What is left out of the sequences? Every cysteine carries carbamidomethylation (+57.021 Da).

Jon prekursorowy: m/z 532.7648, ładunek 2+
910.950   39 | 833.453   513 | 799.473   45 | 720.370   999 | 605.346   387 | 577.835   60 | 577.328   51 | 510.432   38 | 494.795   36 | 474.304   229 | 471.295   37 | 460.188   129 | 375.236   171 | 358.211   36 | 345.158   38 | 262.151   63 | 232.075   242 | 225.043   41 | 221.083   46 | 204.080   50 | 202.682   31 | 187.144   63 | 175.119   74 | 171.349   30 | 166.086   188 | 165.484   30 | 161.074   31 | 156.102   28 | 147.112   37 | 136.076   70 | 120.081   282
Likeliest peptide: (+43.01)-GMLDMVISR, fairly high, 90%
Modified residues: carbamylation on the N-terminus
Error: -0.4 ppm
Bond coverage: 7 of 8
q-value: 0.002
Residues whose order the peaks leave open: G1-M2
Ion assignments: y(1) (175.12) | a(2) (204.08) | b(2) (232.08) | y(2) (262.15) | b(3) (345.16) | y(3)-17 (358.21) | y(3) (375.24) | b(4) (460.19) | y(4) (474.30) | y(5) (605.35) | y(6) (720.37) | y(7) (833.45)

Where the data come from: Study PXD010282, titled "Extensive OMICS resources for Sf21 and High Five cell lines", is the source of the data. Species listed for the study: Spodoptera frugiperda and Trichoplusia ni. Conditions of this sample: strain: High Five; material: cells; extract: tryptic peptides, high pH reversed-phase prefractionated; method: MaxQuant Andromeda peak list, HCD FTMS. Digestion protease: trypsin. Peaks come from MaxQuant's processed lists, in which most multiply charged fragments are given as 1+.